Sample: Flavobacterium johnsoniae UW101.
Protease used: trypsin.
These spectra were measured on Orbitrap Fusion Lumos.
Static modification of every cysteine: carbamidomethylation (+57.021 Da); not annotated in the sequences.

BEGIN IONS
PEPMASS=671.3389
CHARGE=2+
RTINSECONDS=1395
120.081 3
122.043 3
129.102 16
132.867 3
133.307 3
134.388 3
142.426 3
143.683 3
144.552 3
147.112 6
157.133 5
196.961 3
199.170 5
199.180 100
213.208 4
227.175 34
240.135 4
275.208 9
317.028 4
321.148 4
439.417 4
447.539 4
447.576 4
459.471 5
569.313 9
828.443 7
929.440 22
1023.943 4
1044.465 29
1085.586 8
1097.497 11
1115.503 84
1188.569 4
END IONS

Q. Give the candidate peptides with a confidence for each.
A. {"IIADGSTDYMKK": "99%"}

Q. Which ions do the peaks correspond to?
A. y(1)-H2O+ (129.102), y(1)+ (147.112), a(2)+ (199.180), b(2)+ (227.175), y(2)+ (275.208), y(4)+ (569.313), y(8)+ (929.440), y(9)+ (1044.465), y(10)-H2O+ (1097.497), y(10)+ (1115.503)

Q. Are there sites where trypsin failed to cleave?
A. 1 missed: after K11.